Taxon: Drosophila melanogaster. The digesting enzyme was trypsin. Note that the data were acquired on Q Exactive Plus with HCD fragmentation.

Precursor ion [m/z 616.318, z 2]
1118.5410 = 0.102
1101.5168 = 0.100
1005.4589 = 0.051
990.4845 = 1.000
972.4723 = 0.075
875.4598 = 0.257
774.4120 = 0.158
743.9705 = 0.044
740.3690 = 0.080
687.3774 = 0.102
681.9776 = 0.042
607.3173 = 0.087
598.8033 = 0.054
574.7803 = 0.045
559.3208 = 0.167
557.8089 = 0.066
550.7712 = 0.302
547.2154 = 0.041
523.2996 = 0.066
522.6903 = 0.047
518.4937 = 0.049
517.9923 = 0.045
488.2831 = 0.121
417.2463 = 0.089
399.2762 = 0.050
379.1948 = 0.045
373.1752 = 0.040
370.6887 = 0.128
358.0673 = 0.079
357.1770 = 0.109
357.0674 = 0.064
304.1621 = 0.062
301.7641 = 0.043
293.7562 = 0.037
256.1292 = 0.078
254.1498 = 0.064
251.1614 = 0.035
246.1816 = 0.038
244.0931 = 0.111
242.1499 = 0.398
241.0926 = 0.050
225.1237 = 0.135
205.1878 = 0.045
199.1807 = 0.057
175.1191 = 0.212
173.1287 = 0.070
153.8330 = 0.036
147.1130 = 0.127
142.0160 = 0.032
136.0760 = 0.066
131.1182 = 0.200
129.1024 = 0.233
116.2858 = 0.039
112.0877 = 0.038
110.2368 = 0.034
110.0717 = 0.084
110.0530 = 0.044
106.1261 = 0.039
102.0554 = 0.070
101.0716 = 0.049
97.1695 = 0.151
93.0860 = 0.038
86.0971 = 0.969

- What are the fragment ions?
  y1 (175.12), y2 (304.16), y3 (417.25), y4 (488.28), y5 (559.32), y6 (687.38), y7 (774.41), y8 (875.46), y9 (990.48), y10 (1118.54), b2 (242.15), b3 (357.18), y7-NH3²⁺ (379.19), y9-H2O (972.47), y10-NH3 (1101.52), y10-H2O²⁺ (550.77), b2-NH3 (225.12), precursor-H2O²⁺ (607.32), int(QD) (244.09), immonium L/I (86.10), immonium Q (101.07), immonium E (102.06), immonium R-NH3 (112.09)

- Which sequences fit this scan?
  IQDTSQAALER
Assignment confidence: firm
Competing matches: -

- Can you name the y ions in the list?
  y1, y2, y3, y4, y5, y6, y7, y8, y9 and y10.

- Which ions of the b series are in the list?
  b2 and b3.